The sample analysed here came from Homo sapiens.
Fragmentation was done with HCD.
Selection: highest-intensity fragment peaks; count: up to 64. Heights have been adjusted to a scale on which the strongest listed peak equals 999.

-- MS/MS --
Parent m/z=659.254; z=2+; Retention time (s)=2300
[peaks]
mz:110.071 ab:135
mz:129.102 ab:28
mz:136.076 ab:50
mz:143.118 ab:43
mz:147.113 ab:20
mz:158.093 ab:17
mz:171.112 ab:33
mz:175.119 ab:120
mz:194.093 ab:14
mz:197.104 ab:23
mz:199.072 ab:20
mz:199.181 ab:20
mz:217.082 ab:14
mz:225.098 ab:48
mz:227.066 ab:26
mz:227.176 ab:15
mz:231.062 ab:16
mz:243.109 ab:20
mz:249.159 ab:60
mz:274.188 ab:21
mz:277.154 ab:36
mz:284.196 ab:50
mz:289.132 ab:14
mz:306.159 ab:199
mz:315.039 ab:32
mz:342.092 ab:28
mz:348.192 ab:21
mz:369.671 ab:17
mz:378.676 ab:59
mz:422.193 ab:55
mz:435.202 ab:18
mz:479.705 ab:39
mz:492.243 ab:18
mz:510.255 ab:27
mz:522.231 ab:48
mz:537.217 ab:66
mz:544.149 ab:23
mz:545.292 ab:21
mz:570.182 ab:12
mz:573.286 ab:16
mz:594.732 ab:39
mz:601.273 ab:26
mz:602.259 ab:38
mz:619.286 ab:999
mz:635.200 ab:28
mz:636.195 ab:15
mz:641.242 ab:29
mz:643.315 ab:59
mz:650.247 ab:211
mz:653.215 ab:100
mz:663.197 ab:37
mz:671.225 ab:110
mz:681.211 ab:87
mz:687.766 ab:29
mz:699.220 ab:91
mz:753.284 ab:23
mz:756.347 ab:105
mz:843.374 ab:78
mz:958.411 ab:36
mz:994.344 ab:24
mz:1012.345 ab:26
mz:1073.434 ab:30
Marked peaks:
m/z 110.07: immonium H
m/z 158.09: y1-NH3
m/z 175.12: y1
m/z 197.10: int(SH-CO)
m/z 217.08: a2
m/z 225.10: int(SH)
m/z 227.07: b2-H2O
m/z 231.06: int(DD)
m/z 289.13: y2-NH3
m/z 306.16: y2
m/z 342.09: b3-H2O
m/z 369.67: y6-H2O++
m/z 378.68: y6++
m/z 422.19: y7++
m/z 435.20: y3
m/z 479.71: y8++
m/z 522.23: y4
m/z 537.22: y9++
m/z 544.15: b5-H2O
m/z 594.73: y10++
m/z 601.27: y5-H2O
m/z 602.26: y5-NH3
m/z 619.29: y5
m/z 650.25: precursor-H2O++
m/z 671.23: a6
m/z 681.21: b6-H2O
m/z 699.22: b6
m/z 756.35: y6
m/z 843.37: y7
m/z 958.41: y8
m/z 994.34: b9-H2O
m/z 1012.35: b9
m/z 1073.43: y9
Top hit: EDDDSHPSEMR - confident
Share of listed intensity explained: 76%
Bonds covered: 10 of 10
Protein: PITH domain-containing protein 1 (PITHD1, Q9GZP4)
Protein positions: 96-106
Taxon: Homo sapiens
Measured neutral mass: 1316.493 Da
Residues the ladder does not order: none